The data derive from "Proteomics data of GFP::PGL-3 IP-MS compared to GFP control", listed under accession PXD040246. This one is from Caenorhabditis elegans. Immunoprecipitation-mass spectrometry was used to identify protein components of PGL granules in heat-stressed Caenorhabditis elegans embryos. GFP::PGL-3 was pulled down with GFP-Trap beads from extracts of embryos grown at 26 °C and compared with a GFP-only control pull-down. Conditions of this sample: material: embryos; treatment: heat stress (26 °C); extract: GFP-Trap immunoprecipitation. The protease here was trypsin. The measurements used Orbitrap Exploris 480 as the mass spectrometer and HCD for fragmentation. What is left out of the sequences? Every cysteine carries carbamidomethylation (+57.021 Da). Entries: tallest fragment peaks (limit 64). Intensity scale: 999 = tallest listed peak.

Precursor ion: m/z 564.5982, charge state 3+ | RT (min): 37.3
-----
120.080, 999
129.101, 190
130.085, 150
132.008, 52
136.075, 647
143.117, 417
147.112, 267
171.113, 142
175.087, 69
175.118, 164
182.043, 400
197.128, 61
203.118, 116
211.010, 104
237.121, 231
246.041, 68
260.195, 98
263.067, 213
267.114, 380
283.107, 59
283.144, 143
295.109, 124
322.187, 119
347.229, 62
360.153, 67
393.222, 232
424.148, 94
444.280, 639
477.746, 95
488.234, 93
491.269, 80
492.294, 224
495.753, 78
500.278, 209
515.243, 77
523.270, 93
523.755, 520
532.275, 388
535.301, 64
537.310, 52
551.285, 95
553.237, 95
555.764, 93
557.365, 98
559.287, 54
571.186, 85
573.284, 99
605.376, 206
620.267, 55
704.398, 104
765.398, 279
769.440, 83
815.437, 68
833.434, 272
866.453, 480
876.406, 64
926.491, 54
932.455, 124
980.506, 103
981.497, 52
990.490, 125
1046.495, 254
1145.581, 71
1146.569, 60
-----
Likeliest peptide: AVQVHPDANNVM[+15.9949]YFA
Match confidence: good, 90%
Alternatives: -
Modified residues: oxidation on M12
Theoretical neutral mass: 1690.7773 Da
Precursor mass error: -2.7 ppm
Bonds covered: 6 of 14
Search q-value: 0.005
Source protein: Protein argonaute-1 (alg-1, G5EES3)
Position in protein: 1009-1023
Protein's organism: Caenorhabditis elegans
Measured neutral mass: 1690.773 Da
Annotated peaks: immonium F at 120.080 | immonium Y at 136.075 | a2 at 143.117 | b2 at 171.113 | y2 at 237.121 | b10-NH3 2+ at 515.243 | b10 2+ at 523.755 | b5 at 535.301 | b11 2+ at 573.284 | b9 at 932.455 | b10 at 1046.495 | b11 at 1145.581